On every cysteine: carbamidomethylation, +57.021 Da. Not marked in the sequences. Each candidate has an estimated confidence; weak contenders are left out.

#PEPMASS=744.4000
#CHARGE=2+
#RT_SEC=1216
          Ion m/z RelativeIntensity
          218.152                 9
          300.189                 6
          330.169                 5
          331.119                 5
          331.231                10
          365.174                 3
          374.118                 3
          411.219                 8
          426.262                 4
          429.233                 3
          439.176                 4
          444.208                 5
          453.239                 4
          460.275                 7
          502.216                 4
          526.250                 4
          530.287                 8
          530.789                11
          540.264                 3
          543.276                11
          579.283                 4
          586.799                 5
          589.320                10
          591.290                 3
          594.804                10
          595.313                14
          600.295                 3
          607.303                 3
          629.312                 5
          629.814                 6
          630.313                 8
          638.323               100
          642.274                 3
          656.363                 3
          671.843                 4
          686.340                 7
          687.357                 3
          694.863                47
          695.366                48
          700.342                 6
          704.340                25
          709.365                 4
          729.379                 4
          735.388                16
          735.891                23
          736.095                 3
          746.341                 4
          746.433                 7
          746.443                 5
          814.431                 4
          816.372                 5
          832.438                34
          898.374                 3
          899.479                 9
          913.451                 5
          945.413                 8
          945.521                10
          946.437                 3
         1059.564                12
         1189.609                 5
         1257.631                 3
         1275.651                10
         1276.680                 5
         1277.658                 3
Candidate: VLSENIKDEELAK
Conf.: 99%
Formula: C64H110N16O24
Calculated mass: 1486.7879 Da
Precursor mass error: -1.6 ppm
Explained intensity: 78%
From protein: tRNA-(Ms[2]io[6]A)-hydroxylase (BB050_01069, A0AAC9CYL7)
Residues: 126-138
Precursor neutral mass: 1486.785 Da
Ions assigned:
218.152 y2
300.189 b3
331.231 y3
374.118 int. DEE
411.219 b4-H2O
429.233 b4
444.208 int. LSEN
460.275 y4
502.216 int. KDEE
526.250 b5-NH3
530.287 y9++
530.789 y9++ 13C
543.276 b5
579.283 b10++
589.320 y5
594.804 y10++
629.312 y11-H2O++
629.814 y11-NH3++
630.313 y11-NH3++ 13C
638.323 y11++
656.363 b6
686.340 y6-H2O
694.863 y12++
695.366 y12++ 13C
704.340 y6
735.388 prec-H2O++
735.891 prec-NH3++
814.431 y7-H2O
832.438 y7
899.479 b8
945.521 y8
1059.564 y9
1257.631 y11-H2O
1275.651 y11

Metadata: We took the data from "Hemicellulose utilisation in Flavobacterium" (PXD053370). This one is from Flavobacterium sp. F52. The sample: material: whole cells; medium: minimal A medium with glucose. Digestion enzyme: trypsin. MS instrument: Orbitrap Fusion.